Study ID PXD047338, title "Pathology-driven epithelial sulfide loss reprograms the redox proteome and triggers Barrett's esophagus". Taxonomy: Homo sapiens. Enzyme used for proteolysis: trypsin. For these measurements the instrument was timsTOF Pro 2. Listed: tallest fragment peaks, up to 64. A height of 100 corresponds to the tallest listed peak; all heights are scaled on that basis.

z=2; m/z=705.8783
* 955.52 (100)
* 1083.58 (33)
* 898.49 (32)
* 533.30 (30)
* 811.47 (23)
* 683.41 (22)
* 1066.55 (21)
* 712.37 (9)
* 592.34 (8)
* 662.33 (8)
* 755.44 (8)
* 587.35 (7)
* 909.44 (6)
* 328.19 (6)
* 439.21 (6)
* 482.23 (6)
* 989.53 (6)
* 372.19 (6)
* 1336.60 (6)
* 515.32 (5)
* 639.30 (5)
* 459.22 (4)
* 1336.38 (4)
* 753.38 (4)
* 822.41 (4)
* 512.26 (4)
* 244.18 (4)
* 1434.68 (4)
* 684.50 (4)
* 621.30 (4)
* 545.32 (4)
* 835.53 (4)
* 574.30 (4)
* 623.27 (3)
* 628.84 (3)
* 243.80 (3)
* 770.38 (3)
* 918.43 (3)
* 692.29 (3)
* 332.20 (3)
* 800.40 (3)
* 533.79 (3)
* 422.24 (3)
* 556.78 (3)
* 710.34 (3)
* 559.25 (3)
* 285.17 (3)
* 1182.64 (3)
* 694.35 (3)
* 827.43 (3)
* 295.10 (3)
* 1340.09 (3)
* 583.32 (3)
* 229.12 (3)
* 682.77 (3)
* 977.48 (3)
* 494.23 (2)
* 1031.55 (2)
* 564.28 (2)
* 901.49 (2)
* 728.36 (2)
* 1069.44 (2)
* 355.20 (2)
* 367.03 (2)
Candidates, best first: {"EVVQGSGAPAALSPK": "99%"}
PTMs: none
Molecular formula: C61H103N17O21
Calculated mass: 1409.7514 Da
Error: -6.7 ppm
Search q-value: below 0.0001
From protein: Beta/gamma crystallin domain-containing protein 2 (CRYBG2, Q8N1P7)
Peak labels:
* 955.52 (100) = y11
* 1083.58 (33) = y12
* 898.49 (32) = y10
* 533.30 (30) = unassigned
* 811.47 (23) = y9
* 683.41 (22) = y7
* 1066.55 (21) = y12-17
* 712.37 (9) = unassigned
* 592.34 (8) = unassigned
* 662.33 (8) = unassigned
* 755.44 (8) = unassigned
* 587.35 (7) = unassigned
* 909.44 (6) = unassigned
* 328.19 (6) = unassigned
* 439.21 (6) = b4-17
* 482.23 (6) = unassigned
* 989.53 (6) = unassigned
* 372.19 (6) = internal-VQGS
* 1336.60 (6) = unassigned
* 515.32 (5) = y5
* 639.30 (5) = b7-18
* 459.22 (4) = unassigned
* 1336.38 (4) = unassigned
* 753.38 (4) = unassigned
* 822.41 (4) = unassigned
* 512.26 (4) = unassigned
* 244.18 (4) = unassigned
* 1434.68 (4) = unassigned
* 684.50 (4) = unassigned
* 621.30 (4) = unassigned
* 545.32 (4) = unassigned
* 835.53 (4) = unassigned
* 574.30 (4) = unassigned
* 623.27 (3) = unassigned
* 628.84 (3) = unassigned
* 243.80 (3) = unassigned
* 770.38 (3) = unassigned
* 918.43 (3) = unassigned
* 692.29 (3) = unassigned
* 332.20 (3) = unassigned
* 800.40 (3) = unassigned
* 533.79 (3) = unassigned
* 422.24 (3) = unassigned
* 556.78 (3) = unassigned
* 710.34 (3) = b8-18
* 559.25 (3) = unassigned
* 285.17 (3) = unassigned
* 1182.64 (3) = y13
* 694.35 (3) = unassigned
* 827.43 (3) = unassigned
* 295.10 (3) = unassigned
* 1340.09 (3) = unassigned
* 583.32 (3) = y13-17^2
* 229.12 (3) = b2
* 682.77 (3) = unassigned
* 977.48 (3) = unassigned
* 494.23 (2) = unassigned
* 1031.55 (2) = unassigned
* 564.28 (2) = unassigned
* 901.49 (2) = unassigned
* 728.36 (2) = b8
* 1069.44 (2) = unassigned
* 355.20 (2) = unassigned
* 367.03 (2) = unassigned